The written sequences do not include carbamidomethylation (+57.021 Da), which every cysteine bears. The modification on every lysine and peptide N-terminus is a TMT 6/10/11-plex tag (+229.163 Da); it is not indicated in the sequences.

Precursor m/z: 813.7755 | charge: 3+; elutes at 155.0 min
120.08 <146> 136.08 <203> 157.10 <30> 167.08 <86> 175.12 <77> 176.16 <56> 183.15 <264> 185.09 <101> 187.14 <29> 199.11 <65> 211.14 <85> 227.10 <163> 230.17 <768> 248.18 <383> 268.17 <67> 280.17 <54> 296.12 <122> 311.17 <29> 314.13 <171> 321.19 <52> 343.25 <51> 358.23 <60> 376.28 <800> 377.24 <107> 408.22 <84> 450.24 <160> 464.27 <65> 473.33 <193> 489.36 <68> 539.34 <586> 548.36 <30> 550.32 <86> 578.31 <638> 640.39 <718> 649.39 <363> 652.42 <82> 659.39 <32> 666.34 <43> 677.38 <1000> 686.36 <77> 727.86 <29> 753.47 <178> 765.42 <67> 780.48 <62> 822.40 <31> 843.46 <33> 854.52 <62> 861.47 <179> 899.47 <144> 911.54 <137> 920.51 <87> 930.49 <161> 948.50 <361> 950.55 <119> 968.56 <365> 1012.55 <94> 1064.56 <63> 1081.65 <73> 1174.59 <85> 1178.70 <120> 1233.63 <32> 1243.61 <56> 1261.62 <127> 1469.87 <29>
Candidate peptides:
1. FSNVPSSPESPIGGTITYK - very strong
Modified residues: only the fixed ones
Chemical formula: C105[13C]8H177N23[15N]2O34
Theoretical neutral mass: 2438.3099 Da
Protein: Adhesion G protein-coupled receptor F5 (ADGRF5, Q8IZF2)
Residues: 689-707
Order not shown by the fragments: P5-S6, P8-E9
Peak labels: {"376.28": "y1", "539.34": "y2", "640.39": "y3", "753.47": "y4", "854.52": "y5", "911.54": "y6", "968.56": "y7", "1081.65": "y8", "1178.70": "y9", "377.24": "b1", "464.27": "b2", "578.31": "b3", "677.38": "b4", "861.47": "b6", "948.50": "b7", "1174.59": "b9", "1261.62": "b10", "950.55": "y7-18", "843.46": "b6-18", "930.49": "b7-18", "1243.61": "b10-18", "550.32": "a3", "649.39": "a4", "920.51": "a7", "1233.63": "a10", "157.10": "PS-28 internal", "167.08": "PS-18 internal", "183.15": "PI-28 internal", "185.09": "PS internal", "199.11": "PE-28 internal", "211.14": "PI internal", "227.10": "PE internal", "268.17": "PIG internal", "296.12": "SPE-18 internal", "311.17": "NVP internal", "314.13": "SPE internal", "120.08": "immonium F", "136.08": "immonium Y", "230.17": "tag ion"}

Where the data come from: Species of origin: Homo sapiens. Recorded for this sample: material: lung tissue; clinical group: never-smoker lung adenocarcinoma without EGFR or ALK alteration; extract: tryptic peptides, high-pH reversed-phase fraction, global proteome; fraction: 9. The proteins underwent trypsin digestion. Fragment spectra were generated by HCD and measured on Q Exactive.